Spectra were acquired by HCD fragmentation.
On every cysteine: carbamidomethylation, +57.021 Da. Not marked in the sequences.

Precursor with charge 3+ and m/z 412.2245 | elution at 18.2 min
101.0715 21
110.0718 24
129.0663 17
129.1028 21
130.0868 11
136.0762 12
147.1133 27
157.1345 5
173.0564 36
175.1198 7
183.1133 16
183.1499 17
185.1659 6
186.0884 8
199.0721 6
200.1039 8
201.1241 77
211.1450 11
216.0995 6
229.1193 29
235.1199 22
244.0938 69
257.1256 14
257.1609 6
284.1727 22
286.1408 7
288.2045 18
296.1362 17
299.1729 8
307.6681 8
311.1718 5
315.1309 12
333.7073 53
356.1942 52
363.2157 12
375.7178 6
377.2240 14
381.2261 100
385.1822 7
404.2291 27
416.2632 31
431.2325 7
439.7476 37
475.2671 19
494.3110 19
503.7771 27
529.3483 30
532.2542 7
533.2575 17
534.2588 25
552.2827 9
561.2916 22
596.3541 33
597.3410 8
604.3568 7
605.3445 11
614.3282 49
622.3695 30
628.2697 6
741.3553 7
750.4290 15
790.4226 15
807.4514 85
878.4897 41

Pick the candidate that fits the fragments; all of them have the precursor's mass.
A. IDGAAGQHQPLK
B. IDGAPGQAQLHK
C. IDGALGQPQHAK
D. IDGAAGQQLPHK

D fits best.

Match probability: 99%
Matched peaks:
imm(Q) 101.07
imm(H) 110.07
int. GA 129.07
y1-H2O 129.10
y1-NH3 130.09
y1 147.11
int. DG 173.06
int. LP-CO 183.15
int. GQ 186.09
int. GAA 200.10
a2 201.12
int. LP 211.15
b2 229.12
int. PH 235.12
int. DGA 244.09
int. QQ 257.13
y2 284.17
b3 286.14
int. DGAA 315.13
y3-H2O 363.22
y6 2+ 375.72
y3 381.23
int. AGQQ 385.18
y7 2+ 404.23
y8-NH3 2+ 431.23
y8 2+ 439.75
y9 2+ 475.27
y4 494.31
y10 2+ 503.78
y11-H2O 2+ 552.28
y11 2+ 561.29
y5-NH3 605.34
y5 622.37
b8 741.36
y6 750.43
y7-NH3 790.42
y7 807.45
y8 878.49